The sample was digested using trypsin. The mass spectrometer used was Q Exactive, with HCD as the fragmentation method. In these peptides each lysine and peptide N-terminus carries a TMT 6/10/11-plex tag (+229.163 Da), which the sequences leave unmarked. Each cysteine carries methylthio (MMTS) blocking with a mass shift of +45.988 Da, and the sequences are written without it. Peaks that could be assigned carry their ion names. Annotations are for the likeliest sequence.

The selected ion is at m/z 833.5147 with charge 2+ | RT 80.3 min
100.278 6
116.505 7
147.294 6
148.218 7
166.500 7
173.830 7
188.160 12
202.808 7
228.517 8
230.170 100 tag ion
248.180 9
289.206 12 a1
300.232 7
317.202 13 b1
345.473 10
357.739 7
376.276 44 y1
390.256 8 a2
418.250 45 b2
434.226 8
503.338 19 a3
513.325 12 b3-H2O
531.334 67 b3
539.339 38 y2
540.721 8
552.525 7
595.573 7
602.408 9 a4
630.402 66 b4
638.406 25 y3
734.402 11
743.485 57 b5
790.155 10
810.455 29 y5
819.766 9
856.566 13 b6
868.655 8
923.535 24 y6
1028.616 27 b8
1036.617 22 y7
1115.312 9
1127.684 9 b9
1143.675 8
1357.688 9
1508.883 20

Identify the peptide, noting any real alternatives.
#1 STLVLLGDVYK [very high]

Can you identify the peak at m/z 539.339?
For m/z 539.339, the assignment is y2: the last 2 residues (YK), charge 1+.

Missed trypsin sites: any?
None were missed.